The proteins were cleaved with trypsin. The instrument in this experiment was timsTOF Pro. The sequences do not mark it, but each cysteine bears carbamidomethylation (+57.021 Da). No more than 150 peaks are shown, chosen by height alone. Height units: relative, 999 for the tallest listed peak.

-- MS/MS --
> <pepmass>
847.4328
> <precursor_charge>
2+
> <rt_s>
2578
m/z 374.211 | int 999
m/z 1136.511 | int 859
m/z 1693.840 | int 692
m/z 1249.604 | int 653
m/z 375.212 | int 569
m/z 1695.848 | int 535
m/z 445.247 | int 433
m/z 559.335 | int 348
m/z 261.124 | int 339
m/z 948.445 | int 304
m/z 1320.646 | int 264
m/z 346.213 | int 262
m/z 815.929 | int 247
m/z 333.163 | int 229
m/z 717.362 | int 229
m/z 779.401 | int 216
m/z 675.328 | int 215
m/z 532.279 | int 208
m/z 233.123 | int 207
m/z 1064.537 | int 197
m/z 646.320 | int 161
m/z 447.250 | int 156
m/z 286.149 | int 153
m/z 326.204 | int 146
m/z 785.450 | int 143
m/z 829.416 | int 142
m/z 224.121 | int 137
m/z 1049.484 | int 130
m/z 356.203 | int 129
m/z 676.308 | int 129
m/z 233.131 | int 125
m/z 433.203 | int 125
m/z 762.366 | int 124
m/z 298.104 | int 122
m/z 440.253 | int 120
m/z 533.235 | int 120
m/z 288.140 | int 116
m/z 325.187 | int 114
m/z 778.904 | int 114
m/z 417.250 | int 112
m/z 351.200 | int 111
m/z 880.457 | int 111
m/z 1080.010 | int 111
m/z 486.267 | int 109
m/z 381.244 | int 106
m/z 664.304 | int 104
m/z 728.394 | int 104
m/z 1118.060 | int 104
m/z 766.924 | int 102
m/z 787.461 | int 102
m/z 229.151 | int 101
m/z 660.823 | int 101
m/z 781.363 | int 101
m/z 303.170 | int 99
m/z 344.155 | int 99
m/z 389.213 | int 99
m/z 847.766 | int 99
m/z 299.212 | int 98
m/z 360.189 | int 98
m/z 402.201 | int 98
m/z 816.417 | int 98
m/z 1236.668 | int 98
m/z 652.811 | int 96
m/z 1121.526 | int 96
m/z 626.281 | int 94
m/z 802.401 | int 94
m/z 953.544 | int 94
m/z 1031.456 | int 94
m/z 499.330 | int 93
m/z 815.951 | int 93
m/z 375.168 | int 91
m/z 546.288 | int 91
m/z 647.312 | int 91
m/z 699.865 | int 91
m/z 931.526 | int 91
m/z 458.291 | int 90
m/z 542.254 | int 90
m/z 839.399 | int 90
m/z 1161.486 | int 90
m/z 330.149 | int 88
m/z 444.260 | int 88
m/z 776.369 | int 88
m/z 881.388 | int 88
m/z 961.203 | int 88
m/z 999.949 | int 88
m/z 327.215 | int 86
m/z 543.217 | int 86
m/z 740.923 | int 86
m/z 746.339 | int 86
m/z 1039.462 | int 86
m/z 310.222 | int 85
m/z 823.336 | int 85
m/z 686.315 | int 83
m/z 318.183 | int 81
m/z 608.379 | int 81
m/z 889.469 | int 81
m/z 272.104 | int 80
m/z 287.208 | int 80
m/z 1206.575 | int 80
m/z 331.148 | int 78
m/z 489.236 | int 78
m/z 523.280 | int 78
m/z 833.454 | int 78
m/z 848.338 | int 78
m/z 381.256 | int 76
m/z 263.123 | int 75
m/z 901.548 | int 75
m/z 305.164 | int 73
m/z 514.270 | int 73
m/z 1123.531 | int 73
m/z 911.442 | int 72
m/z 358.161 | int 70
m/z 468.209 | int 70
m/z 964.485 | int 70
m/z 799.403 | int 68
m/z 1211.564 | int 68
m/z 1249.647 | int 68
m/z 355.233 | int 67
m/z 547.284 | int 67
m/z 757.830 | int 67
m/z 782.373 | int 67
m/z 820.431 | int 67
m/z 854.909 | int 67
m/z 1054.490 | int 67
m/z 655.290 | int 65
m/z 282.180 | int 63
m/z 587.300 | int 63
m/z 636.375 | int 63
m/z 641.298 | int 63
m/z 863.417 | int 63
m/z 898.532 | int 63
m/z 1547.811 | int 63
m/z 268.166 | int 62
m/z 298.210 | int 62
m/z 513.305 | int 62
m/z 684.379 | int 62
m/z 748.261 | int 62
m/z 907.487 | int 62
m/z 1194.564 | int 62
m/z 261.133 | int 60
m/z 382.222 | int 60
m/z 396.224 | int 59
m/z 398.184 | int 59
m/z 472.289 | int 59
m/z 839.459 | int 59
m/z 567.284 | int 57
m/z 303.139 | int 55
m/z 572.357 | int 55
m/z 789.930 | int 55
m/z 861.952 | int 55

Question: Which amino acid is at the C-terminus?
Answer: Arginine, symbol R.

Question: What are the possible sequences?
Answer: M(ox)LLALSTWSEIEER
Match probability: 0.99

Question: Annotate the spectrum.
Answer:
mz,ion
233.131,a(2)+
261.124,b(2)+
286.149,y(2)-H2O+
298.210,int LLA
346.213,a(3)+
356.203,b(3)-H2O+
374.211,b(3)+
375.168,int STW
417.250,a(4)+
433.203,y(3)+
445.247,b(4)+
546.288,y(4)+
660.823,y(11)++
675.328,y(5)+
717.362,y(12)++
728.394,b(7)-H2O+
762.366,y(6)+
948.445,y(7)+
1031.456,y(8)-H2O+
1049.484,y(8)+
1136.511,y(9)+
1249.604,y(10)+
1320.646,y(11)+
1693.840,precursor+

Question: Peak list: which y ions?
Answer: y3, y4, y5, y6, y7, y8, y9, y10, y11 and y12.